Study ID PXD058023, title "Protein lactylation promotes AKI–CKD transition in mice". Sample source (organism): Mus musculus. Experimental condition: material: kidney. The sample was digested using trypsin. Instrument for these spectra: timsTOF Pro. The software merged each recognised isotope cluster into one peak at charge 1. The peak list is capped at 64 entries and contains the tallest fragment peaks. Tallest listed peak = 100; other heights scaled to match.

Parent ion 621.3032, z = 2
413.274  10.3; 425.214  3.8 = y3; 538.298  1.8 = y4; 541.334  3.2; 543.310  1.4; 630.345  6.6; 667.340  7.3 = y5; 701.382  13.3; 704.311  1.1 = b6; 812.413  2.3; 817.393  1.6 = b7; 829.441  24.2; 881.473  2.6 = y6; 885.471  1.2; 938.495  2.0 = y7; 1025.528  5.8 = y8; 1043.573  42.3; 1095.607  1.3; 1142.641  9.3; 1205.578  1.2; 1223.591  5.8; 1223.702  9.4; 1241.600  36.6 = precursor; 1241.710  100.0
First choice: TDSGK(+86.04)EISYR [40%] / other [60%]
Precursor neutral mass: 1240.592 Da